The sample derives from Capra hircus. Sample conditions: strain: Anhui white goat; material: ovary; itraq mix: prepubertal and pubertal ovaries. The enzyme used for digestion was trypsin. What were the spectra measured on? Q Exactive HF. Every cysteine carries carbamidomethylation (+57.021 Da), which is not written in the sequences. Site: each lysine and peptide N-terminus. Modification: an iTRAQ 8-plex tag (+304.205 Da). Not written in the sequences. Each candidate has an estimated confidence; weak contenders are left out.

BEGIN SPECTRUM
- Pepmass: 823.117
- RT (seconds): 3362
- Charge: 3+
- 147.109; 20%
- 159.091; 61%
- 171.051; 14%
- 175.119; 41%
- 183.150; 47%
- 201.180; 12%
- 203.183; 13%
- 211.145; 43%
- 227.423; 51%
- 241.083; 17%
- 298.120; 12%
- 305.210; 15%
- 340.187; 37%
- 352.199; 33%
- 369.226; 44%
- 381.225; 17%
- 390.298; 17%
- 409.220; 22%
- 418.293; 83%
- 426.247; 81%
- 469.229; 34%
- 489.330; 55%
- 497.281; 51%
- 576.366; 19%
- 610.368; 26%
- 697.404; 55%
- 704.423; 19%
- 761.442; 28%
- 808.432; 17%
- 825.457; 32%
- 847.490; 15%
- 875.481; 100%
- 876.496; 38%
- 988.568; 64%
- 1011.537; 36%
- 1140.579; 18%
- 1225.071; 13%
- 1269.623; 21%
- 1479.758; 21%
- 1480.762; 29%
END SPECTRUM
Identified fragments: 175.119 is y1 | 369.226 is y3 | 426.247 is y4 | 497.281 is y5 | 610.368 is y6 | 697.404 is y7 | 825.457 is y8 | 1011.537 is y9 | 1140.579 is y10 | 1269.623 is y11 | 1479.758 is y13 | 418.293 is b1 | 489.330 is b2 | 576.366 is b3 | 704.423 is b4 | 761.442 is b5 | 875.481 is b6 | 988.568 is b7 | 352.199 is y3-NH3 | 409.220 is y4-NH3 | 808.432 is y8-NH3 | 390.298 is a1 | 847.490 is a6 | 183.150 is internal LP-CO | 211.145 is internal LP | 340.187 is internal PLE | 469.229 is internal PLEE | 159.091 is imm(W) | 1480.762 is y13 13C
Candidate sequences:
- LASQGNLPLEEWQSLAGPPR [90%]
Mods: only the fixed ones; Formula: C103[13C]7H175N30[15N]O33; Calculated mass: 2466.3174 Da; Bonds covered: 17 of 19; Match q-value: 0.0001; Taxon: Capra hircus; Neutral mass: 2466.329 Da; Residues the ladder does not order: P8-L9